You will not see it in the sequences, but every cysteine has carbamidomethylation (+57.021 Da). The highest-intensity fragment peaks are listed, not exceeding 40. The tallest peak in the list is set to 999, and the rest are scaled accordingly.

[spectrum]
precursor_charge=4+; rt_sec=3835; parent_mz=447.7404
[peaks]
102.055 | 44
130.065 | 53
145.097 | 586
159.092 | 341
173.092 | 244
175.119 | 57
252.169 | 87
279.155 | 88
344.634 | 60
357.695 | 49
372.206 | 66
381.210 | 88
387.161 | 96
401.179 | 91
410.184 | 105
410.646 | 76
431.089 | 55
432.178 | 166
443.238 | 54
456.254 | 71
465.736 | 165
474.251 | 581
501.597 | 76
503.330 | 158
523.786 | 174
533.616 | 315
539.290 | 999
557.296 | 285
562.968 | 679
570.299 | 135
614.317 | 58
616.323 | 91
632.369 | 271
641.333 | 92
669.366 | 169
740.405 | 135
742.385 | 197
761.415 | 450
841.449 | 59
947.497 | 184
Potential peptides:
1. TAIRN[Deamidated]GQVWEESLKR: 0.99
Chemical formula: C77H126N24O25
Precursor error: -0.1 ppm
Share of listed intensity explained: 75%
Taxon: Homo sapiens
Neutral mass: 1786.932 Da
Residues whose order the peaks leave open: R4-N5, G6-Q7, S12-K14
Peak identities: 175.119: y1, 503.330: y4, 252.169: y4++, 632.369: y5, 761.415: y6, 381.210: y6++, 947.497: y7, 474.251: y7++, 523.786: y8++, 616.323: y10++, 501.597: y12+++, 539.290: y13+++, 562.968: y14+++, 173.092: b2, 279.155: b5++, 742.385: b7, 841.449: b8, 372.206: y6-H2O++, 465.736: y7-NH3++, 145.097: a2, 443.238: precursor-H2O++++, 456.254: internal AIRN[Deamidated], 102.055: immonium E, 159.092: immonium W

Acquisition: Sample origin: Homo sapiens. Protease: trypsin. The technique used to fragment the peptides was HCD.